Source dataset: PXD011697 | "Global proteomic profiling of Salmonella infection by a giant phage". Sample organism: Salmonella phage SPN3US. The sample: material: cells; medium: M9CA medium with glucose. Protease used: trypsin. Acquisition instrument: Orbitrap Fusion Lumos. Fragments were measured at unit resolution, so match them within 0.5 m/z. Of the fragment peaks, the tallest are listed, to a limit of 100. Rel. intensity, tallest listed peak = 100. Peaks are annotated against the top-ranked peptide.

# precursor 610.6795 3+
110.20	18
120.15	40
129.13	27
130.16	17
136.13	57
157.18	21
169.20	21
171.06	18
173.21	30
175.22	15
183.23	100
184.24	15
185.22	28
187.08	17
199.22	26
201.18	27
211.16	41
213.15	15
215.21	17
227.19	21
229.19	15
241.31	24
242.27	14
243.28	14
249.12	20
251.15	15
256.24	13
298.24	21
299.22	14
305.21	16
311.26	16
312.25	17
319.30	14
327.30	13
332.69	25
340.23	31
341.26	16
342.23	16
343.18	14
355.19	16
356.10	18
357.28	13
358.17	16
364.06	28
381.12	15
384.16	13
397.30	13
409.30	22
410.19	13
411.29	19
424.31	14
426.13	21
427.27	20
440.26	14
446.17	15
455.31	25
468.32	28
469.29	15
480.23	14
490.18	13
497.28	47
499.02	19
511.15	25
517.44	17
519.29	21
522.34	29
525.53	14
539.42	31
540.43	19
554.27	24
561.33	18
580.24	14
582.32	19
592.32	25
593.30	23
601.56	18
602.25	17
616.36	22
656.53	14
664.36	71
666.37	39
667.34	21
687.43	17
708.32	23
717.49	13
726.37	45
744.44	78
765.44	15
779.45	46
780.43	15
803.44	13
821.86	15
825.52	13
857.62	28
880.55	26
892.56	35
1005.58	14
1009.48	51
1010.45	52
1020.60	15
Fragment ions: 664.36: y6+; 136.13: imm Y; 779.45: y7+; 726.37: b7+; 892.56: y8+; 340.23: b3+; 522.34: b5-H2O+; 468.32: y4+; 129.13: y1-H2O+; 409.30: b4-H2O+; 312.25: a3+; 305.21: y3+; 780.43: y7+ isotope; 1005.58: y9+; 825.52: b8+
Assignment: [Acetyl]-LLASLEGVLLDPVYTGK
Match probability: 65%